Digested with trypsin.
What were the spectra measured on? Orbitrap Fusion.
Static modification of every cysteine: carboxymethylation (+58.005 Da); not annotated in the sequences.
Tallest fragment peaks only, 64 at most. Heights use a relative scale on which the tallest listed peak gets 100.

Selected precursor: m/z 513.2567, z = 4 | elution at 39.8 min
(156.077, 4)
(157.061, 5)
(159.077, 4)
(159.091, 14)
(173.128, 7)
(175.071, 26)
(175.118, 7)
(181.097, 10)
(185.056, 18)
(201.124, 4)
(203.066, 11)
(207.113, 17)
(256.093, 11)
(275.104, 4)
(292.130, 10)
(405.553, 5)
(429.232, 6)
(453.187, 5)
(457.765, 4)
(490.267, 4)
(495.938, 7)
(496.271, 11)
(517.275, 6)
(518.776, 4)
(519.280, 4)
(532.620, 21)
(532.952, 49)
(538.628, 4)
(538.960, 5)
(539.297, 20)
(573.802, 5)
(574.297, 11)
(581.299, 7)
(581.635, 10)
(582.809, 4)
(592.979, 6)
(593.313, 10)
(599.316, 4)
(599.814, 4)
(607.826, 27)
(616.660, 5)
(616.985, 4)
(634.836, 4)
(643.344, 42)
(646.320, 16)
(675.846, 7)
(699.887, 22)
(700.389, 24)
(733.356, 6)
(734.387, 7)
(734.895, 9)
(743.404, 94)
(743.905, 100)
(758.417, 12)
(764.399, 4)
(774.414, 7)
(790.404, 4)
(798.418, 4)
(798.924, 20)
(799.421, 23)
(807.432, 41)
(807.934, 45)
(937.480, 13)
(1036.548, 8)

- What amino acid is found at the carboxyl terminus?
  Arginine (R).

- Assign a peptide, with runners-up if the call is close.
  DSAYQSIAHYRPVSNVSR (high, 99%)

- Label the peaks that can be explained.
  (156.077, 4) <?>
(157.061, 5) <?>
(159.077, 4) <int(SA)>
(159.091, 14) <?>
(173.128, 7) <int(SI-CO)>
(175.071, 26) <a2+>
(175.118, 7) <y1+>
(181.097, 10) <?>
(185.056, 18) <b2-H2O+>
(201.124, 4) <int(SI)>
(203.066, 11) <b2+>
(207.113, 17) <?>
(256.093, 11) <b3-H2O+>
(275.104, 4) <?>
(292.130, 10) <int(YQ)>
(405.553, 5) <y10+++>
(429.232, 6) <y11+++>
(453.187, 5) <?>
(457.765, 4) <y8++>
(490.267, 4) <?>
(495.938, 7) <y13+++>
(496.271, 11) <y13+++ M+1>
(517.275, 6) <?>
(518.776, 4) <?>
(519.280, 4) <?>
(532.620, 21) <?>
(532.952, 49) <?>
(538.628, 4) <y14+++>
(538.960, 5) <y14+++ M+1>
(539.297, 20) <y9++>
(573.802, 5) <?>
(574.297, 11) <?>
(581.299, 7) <?>
(581.635, 10) <?>
(582.809, 4) <?>
(592.979, 6) <y15+++>
(593.313, 10) <y15+++ M+1>
(599.316, 4) <y10-NH3++>
(599.814, 4) <y10-NH3++ M+1>
(607.826, 27) <y10++>
(616.660, 5) <y16+++>
(616.985, 4) <?>
(634.836, 4) <y11-NH3++>
(643.344, 42) <y11++>
(646.320, 16) <?>
(675.846, 7) <?>
(699.887, 22) <y12++>
(700.389, 24) <y12++ M+1>
(733.356, 6) <?>
(734.387, 7) <?>
(734.895, 9) <y13-NH3++>
(743.404, 94) <y13++>
(743.905, 100) <y13++ M+1>
(758.417, 12) <y7+>
(764.399, 4) <?>
(774.414, 7) <?>
(790.404, 4) <?>
(798.418, 4) <?>
(798.924, 20) <y14-NH3++>
(799.421, 23) <y14-NH3++ M+1>
(807.432, 41) <y14++>
(807.934, 45) <y14++ M+1>
(937.480, 13) <?>
(1036.548, 8) <?>

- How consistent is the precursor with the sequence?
  The theoretical m/z is 513.2580, which gives an error of -2.5 ppm.